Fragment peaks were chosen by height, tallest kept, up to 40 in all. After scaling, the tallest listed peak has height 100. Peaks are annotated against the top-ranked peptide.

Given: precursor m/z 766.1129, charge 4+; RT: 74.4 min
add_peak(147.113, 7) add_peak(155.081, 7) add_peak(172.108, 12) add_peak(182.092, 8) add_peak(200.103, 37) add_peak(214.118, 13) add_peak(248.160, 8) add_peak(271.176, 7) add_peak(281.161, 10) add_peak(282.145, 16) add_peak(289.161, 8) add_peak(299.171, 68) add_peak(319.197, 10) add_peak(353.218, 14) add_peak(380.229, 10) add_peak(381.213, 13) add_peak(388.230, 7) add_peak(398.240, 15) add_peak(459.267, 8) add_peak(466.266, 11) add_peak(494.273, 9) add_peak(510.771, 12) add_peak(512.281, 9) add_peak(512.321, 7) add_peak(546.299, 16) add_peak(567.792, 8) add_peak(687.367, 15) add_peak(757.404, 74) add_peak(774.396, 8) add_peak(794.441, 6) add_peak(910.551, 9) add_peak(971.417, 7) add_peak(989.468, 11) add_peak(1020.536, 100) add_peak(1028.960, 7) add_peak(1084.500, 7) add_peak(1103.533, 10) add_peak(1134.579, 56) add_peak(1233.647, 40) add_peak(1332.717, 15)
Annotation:
289.161	y3
388.230	y4
459.267	y5
546.299	y6
989.468	y20(2+)
971.417	b10
1084.500	b11
1028.960	b21(2+)
Suggested sequence: SQATHNTSSGLPMFSSHSAAGPFSQSAVGGR
Estimated probability: 60%
Other possibilities: none of these (prob. 40%)
Precursor neutral mass: 3060.422 Da
Probably mixed in: KHIAAYLLLATGGNTSPSAADVK, 3+, precursor 766.75. Ions: y1 147.113, y7 687.367, y8 774.396, b8 910.551, y12 1103.533

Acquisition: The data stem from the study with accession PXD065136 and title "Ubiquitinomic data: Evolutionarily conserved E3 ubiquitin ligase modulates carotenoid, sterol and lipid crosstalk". The sample analysed here came from Phaffia rhodozyma. Experimental condition: strain: CBS 6938; genotype: wild type; material: cells; time: 12 h culture; extract: K-ε-GG ubiquitin remnant peptide enrichment. Proteins were subjected to digestion with trypsin. Instrument: Q Exactive HF-X; fragmentation: HCD.